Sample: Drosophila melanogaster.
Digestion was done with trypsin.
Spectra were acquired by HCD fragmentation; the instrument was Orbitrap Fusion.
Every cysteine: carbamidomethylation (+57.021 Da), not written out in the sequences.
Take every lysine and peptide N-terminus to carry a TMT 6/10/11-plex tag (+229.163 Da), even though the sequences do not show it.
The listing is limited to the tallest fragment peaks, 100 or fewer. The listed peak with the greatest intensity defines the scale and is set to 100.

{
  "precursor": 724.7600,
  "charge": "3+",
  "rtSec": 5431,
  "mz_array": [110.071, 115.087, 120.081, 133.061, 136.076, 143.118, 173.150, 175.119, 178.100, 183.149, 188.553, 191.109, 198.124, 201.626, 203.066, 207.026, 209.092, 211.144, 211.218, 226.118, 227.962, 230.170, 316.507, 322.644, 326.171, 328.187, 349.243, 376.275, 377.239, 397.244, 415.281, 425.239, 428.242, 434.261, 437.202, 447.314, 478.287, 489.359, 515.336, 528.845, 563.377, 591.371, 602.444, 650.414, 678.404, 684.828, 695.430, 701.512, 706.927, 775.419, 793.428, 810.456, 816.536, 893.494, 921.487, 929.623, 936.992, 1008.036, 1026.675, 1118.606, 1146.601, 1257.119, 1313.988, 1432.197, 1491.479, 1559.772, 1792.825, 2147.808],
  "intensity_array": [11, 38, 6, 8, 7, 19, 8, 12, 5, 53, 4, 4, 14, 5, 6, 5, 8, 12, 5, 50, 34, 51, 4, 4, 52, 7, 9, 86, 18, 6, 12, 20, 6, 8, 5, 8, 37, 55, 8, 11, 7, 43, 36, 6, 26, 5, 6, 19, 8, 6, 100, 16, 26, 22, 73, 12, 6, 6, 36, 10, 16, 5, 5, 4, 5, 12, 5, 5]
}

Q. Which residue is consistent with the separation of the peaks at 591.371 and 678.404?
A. With a residue mass of 87.032, serine (S) matches the gap of 87.033.

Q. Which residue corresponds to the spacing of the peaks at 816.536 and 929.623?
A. gap=113.087; residue=leucine or isoleucine (L/I); residue mass=113.084

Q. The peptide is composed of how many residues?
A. It contains 15 residues.

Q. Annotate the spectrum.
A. y1 +K = 376.28; y2 +L = 489.36; y3 +L = 602.44; y4 +V = 701.51; y5 +D = 816.54; y6 +I = 929.62; y7 +P = 1026.68; b1 +F = 377.24; b2 +T = 478.29; b3 +I = 591.37; b4 +S = 678.40; b5 +D = 793.43; b6 +Q = 921.49; b8 +PQ = 1146.60; b5-H2O = 775.42; a1 = 349.24; a3 = 563.38; a6 = 893.49; a8 = 1118.61; internal PI-CO = 183.15; internal QP-CO = 198.12; internal SD = 203.07; internal PI = 211.14; internal QP = 226.12; internal PID = 326.17; internal IDV = 328.19; internal PIDV = 425.24; imm(F) = 120.08; cleaved tag = 230.17

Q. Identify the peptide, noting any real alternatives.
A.
1) FTISDQPQPIDVLLK [very strong]